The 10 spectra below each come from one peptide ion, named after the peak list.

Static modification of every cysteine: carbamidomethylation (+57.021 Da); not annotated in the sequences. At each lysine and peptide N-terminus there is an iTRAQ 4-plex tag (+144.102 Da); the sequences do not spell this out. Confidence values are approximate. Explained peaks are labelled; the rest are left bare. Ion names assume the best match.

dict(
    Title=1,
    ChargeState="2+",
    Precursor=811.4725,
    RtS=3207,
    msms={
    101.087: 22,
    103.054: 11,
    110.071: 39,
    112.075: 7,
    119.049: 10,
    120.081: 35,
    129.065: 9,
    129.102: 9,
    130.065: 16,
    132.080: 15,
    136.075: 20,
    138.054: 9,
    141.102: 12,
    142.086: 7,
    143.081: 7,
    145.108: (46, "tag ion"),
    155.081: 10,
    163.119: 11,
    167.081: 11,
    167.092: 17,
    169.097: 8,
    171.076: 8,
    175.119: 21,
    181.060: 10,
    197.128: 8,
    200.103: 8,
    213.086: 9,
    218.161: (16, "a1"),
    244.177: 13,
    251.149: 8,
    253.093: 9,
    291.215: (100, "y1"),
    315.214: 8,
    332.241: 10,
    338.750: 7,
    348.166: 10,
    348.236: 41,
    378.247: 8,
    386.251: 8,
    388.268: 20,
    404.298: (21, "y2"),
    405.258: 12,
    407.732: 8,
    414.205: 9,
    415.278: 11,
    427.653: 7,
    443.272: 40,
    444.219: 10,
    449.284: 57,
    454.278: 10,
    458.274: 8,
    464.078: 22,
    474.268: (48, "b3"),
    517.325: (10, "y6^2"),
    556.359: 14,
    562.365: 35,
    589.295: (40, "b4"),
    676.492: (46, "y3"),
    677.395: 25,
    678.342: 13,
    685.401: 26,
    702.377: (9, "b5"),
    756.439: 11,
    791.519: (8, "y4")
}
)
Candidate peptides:
#1 TIDDLEDKLK | very strong, 99%
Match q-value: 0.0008 | Stretches of unproven order: T1-D3

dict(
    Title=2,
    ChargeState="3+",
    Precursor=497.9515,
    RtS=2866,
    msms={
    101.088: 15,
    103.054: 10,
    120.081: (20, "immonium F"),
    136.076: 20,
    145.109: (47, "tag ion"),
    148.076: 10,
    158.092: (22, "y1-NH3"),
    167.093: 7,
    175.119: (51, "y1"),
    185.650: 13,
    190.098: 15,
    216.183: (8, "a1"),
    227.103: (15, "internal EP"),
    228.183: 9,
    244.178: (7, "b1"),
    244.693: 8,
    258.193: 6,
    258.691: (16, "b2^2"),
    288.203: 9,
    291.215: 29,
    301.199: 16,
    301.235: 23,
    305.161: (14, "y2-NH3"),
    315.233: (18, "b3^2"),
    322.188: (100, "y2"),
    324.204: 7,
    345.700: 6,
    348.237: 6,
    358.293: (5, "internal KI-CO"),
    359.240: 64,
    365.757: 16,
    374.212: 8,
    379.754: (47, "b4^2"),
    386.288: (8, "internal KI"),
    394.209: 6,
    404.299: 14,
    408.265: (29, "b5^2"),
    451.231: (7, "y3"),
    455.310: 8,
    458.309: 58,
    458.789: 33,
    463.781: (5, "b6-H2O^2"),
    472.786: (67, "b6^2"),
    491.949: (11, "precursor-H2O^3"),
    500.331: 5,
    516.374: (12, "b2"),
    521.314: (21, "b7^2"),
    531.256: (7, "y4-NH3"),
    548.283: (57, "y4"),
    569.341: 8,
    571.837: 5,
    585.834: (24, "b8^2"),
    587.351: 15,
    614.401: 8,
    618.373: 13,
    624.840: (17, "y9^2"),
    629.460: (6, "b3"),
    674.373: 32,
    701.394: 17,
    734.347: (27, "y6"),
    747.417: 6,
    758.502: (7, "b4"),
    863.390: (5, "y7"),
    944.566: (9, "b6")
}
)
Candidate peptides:
#1 VKIEGEPEFR | very strong, 99%
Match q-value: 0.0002 | Stretches of unproven order: none

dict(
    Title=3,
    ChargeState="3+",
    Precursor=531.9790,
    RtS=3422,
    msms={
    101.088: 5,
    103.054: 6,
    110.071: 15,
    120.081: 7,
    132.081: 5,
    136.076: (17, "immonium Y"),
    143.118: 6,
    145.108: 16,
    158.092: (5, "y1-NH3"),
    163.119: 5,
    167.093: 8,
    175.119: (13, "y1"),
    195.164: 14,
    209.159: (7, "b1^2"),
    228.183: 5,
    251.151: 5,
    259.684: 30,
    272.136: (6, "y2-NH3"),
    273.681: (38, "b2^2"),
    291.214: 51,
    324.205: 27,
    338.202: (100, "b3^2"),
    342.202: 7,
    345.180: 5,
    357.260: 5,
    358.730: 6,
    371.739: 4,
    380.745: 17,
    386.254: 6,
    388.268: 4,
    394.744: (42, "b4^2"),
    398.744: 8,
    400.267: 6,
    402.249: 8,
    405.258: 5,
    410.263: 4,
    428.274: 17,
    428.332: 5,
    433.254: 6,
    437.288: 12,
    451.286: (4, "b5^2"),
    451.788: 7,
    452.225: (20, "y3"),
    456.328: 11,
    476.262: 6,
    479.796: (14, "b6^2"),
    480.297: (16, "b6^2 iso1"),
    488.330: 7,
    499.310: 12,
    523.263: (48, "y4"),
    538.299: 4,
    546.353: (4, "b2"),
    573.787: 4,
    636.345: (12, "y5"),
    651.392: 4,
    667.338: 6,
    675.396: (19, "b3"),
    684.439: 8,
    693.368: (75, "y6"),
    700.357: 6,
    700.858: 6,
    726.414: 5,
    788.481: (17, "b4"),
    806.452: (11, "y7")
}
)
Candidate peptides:
#1 KEELIGIAYNR | very strong, 99%
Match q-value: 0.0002 | Stretches of unproven order: Y9-N10

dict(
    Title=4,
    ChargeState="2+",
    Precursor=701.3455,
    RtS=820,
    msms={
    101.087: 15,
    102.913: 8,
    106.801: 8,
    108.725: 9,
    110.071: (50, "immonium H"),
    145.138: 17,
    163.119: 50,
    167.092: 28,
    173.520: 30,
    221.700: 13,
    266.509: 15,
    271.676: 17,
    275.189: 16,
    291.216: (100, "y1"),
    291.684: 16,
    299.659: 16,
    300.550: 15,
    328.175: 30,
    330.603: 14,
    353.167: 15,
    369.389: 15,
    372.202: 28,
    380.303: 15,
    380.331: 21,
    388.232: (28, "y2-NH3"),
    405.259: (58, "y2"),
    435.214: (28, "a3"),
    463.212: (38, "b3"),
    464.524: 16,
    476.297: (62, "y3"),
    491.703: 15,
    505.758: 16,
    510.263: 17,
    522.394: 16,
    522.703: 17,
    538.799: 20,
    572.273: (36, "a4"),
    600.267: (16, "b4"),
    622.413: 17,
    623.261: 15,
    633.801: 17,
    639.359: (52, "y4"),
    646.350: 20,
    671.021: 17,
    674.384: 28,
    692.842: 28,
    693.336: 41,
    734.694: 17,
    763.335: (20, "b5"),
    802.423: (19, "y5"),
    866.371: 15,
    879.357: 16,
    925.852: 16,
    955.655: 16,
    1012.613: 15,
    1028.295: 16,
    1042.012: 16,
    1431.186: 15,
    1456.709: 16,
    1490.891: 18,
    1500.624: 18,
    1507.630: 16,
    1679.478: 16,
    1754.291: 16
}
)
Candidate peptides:
#1 GTCHYYANK | very strong, 99%
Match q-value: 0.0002 | Stretches of unproven order: G1-C3

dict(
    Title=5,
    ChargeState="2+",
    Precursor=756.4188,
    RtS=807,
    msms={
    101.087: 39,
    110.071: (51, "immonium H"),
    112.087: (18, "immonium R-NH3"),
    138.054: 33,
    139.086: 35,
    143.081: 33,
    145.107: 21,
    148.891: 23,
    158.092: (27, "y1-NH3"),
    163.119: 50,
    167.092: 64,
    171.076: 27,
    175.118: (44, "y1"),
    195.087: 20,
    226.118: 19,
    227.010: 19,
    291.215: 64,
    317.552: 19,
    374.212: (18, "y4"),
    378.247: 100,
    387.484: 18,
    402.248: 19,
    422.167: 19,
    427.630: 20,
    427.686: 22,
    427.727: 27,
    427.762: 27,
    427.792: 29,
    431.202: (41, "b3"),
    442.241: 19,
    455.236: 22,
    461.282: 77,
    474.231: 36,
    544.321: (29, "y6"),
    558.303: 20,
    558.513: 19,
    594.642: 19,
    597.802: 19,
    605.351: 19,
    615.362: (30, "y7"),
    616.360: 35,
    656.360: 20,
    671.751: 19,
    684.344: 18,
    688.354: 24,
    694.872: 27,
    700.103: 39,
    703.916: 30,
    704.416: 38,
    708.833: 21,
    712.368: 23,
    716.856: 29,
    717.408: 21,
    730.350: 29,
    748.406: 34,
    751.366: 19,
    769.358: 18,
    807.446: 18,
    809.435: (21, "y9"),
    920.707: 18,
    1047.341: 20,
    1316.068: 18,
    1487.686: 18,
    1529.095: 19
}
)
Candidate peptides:
#1 NGDKGHAGLAGAR | strong, 90%
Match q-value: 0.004 | Stretches of unproven order: N1-D3, G5-H6, G8-L9, A10-A12

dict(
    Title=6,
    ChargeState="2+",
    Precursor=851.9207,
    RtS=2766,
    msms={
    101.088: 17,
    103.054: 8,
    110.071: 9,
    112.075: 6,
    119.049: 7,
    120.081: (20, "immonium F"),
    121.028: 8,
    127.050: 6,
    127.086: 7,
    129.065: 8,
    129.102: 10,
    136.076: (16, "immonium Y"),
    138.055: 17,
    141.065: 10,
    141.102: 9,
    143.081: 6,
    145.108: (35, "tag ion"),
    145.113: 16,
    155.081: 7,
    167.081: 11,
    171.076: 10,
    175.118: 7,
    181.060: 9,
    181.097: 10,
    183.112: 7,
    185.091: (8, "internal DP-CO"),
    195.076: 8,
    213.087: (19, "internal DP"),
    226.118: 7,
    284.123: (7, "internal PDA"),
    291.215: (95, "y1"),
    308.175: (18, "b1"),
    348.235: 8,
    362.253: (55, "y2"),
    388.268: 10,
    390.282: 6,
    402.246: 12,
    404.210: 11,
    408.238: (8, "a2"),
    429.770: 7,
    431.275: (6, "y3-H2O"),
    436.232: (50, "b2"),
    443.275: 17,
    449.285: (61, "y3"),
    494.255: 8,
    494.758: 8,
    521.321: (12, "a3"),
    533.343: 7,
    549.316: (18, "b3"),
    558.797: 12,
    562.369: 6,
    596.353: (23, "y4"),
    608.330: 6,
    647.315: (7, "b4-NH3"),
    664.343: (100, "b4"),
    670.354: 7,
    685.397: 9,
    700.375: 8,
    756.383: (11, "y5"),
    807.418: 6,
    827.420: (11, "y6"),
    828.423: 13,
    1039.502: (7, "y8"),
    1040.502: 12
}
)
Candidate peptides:
#1 YQIDPDACFSAK | very strong, 99%
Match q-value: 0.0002 | Stretches of unproven order: P5-D6

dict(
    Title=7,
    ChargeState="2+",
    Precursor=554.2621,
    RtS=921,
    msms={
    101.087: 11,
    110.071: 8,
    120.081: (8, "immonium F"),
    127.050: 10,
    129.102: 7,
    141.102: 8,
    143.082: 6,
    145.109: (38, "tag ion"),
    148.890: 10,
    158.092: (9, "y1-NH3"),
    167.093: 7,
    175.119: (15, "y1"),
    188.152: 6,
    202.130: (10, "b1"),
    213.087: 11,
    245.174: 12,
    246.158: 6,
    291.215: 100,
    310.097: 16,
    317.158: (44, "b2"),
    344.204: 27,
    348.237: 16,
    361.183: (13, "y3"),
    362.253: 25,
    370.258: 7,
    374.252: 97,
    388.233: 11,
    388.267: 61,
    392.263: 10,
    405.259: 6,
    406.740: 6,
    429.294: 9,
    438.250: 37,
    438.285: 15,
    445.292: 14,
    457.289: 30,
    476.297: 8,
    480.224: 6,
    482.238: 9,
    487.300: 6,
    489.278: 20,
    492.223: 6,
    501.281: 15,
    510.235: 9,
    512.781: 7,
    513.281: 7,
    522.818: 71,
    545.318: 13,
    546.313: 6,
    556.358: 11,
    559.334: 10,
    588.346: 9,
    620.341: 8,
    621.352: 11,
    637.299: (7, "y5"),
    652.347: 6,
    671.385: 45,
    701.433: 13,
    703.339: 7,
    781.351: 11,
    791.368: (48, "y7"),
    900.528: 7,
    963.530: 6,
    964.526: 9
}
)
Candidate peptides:
#1 GDPGFEGER | strong, 90%
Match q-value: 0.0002 | Stretches of unproven order: P3-G4, F5-E6, G7-E8

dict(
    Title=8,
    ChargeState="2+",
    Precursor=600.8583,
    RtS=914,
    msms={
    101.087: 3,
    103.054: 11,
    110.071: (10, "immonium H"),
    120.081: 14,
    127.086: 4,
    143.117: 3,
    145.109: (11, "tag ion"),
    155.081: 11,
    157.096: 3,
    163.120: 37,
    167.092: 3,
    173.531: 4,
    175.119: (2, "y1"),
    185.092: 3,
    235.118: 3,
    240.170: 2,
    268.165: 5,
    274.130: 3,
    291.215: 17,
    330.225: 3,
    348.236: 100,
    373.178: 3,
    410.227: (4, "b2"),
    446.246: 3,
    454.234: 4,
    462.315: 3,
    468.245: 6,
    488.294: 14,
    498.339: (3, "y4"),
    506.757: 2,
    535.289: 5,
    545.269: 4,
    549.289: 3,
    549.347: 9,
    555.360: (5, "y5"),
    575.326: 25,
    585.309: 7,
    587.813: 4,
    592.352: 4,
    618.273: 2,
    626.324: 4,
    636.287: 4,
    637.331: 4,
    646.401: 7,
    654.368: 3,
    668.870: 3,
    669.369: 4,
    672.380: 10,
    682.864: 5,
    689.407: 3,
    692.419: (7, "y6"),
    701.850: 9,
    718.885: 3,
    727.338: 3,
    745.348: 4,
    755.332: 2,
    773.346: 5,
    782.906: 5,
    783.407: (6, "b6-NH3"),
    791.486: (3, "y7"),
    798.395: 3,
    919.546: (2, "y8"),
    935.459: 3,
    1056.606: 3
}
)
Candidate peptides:
#1 HQVHGPLLR | strong, 90%
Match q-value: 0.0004 | Stretches of unproven order: P6-L8

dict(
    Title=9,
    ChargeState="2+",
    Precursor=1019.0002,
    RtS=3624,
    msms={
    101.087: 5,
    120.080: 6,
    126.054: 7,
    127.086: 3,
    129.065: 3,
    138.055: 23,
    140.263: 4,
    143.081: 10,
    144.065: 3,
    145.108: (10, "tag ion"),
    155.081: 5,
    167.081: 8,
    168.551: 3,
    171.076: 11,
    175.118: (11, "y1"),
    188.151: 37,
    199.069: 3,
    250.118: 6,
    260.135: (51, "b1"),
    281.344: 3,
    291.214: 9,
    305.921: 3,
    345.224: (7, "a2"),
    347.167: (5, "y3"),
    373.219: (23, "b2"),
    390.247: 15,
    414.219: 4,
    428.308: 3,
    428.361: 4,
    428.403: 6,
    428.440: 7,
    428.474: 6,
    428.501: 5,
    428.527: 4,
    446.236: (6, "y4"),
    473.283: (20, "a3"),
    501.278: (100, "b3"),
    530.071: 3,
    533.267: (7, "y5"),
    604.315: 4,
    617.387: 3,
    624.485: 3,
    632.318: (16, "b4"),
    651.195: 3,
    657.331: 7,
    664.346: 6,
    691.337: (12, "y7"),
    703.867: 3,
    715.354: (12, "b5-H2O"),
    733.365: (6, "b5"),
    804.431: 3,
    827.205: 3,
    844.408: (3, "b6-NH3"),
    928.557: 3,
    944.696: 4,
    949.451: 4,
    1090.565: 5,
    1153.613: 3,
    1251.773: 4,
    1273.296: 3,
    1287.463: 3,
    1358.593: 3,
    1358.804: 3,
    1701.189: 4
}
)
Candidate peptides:
#1 DIQMTQSPSTLSASVGDR | very strong, 99%
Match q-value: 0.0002 | Stretches of unproven order: Q6-L11, S12-A13, G16-D17

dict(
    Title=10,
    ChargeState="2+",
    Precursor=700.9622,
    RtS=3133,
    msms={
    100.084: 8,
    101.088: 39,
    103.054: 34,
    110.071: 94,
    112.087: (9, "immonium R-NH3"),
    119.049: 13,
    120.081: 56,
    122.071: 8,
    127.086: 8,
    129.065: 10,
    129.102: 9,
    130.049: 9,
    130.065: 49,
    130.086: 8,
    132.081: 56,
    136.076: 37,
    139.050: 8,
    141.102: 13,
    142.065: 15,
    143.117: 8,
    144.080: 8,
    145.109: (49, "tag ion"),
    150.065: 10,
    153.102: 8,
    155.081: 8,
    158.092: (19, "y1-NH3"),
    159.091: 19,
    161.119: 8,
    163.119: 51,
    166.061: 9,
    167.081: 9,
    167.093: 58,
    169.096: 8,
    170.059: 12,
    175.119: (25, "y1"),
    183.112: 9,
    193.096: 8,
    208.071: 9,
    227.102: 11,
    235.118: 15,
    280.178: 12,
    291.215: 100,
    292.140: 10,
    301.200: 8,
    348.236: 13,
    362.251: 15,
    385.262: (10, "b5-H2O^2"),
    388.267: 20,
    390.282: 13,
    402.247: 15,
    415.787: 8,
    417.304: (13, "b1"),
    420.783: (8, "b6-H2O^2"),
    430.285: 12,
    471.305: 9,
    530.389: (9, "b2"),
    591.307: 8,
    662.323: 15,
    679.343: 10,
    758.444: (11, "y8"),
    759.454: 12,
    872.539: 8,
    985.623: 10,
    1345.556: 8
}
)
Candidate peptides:
#1 KLLGSALALAR | strong, 90%
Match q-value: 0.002 | Stretches of unproven order: G4-A10

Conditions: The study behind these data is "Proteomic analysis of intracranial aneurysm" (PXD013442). Biological source: Homo sapiens. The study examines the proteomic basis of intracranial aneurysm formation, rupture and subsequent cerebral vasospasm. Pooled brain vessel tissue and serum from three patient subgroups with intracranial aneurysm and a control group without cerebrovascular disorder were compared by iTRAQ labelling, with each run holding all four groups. Experimental condition: material: brain vessel tissue; groups in itraq mix: control and three intracranial aneurysm subgroups (pooled). Cleavage enzyme: trypsin. Peptides were fragmented with HCD and the spectra were recorded on LTQ Orbitrap.